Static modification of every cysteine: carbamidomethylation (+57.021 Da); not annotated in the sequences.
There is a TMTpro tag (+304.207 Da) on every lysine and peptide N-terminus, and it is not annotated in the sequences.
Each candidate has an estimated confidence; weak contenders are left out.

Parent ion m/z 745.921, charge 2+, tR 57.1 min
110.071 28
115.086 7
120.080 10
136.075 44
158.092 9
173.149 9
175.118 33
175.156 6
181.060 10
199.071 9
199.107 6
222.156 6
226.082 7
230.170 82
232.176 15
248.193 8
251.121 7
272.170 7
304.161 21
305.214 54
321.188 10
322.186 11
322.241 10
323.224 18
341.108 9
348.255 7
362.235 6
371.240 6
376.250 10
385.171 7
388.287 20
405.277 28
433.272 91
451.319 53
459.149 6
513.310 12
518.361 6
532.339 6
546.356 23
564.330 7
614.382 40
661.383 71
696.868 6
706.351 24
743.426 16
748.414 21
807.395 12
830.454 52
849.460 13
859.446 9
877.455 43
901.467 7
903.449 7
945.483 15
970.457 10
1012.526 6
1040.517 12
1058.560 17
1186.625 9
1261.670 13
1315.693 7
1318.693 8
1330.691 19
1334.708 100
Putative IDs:
1) QLDSEYK | almost certain, 99%
Modifications: only the fixed ones | Molecular formula: C54[13C]14H109N11[15N]4O21 | Calculated mass: 1489.8274 Da | Explained intensity: 49% | From protein: Transmembrane protein 19 (Tmem19, Q91W52) | Location: 120-126 | Organism: Mus musculus | Observed mass: 1489.827 Da | Order taken from the database: none
Assigned peaks:
110.071 28 n/a
115.086 7 n/a
120.080 10 n/a
136.075 44 immonium Y
158.092 9 n/a
173.149 9 n/a
175.118 33 n/a
175.156 6 n/a
181.060 10 n/a
199.071 9 n/a
199.107 6 n/a
222.156 6 n/a
226.082 7 n/a
230.170 82 n/a
232.176 15 n/a
248.193 8 n/a
251.121 7 n/a
272.170 7 n/a
304.161 21 n/a
305.214 54 intact tag
321.188 10 n/a
322.186 11 n/a
322.241 10 n/a
323.224 18 n/a
341.108 9 n/a
348.255 7 n/a
362.235 6 n/a
371.240 6 n/a
376.250 10 n/a
385.171 7 n/a
388.287 20 n/a
405.277 28 a1
433.272 91 b1
451.319 53 y1
459.149 6 n/a
513.310 12 n/a
518.361 6 a2
532.339 6 n/a
546.356 23 b2
564.330 7 n/a
614.382 40 y2
661.383 71 b3
696.868 6 n/a
706.351 24 n/a
743.426 16 y3
748.414 21 b4
807.395 12 n/a
830.454 52 y4
849.460 13 a5
859.446 9 b5-H2O
877.455 43 b5
901.467 7 n/a
903.449 7 n/a
945.483 15 y5
970.457 10 n/a
1012.526 6 a6
1040.517 12 b6
1058.560 17 y6
1186.625 9 n/a
1261.670 13 n/a
1315.693 7 n/a
1318.693 8 n/a
1330.691 19 n/a
1334.708 100 n/a

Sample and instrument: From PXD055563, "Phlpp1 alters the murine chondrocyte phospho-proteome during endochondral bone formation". Derived from Mus musculus. Cleavage enzyme: trypsin. Instrument for these spectra: Orbitrap Fusion Lumos.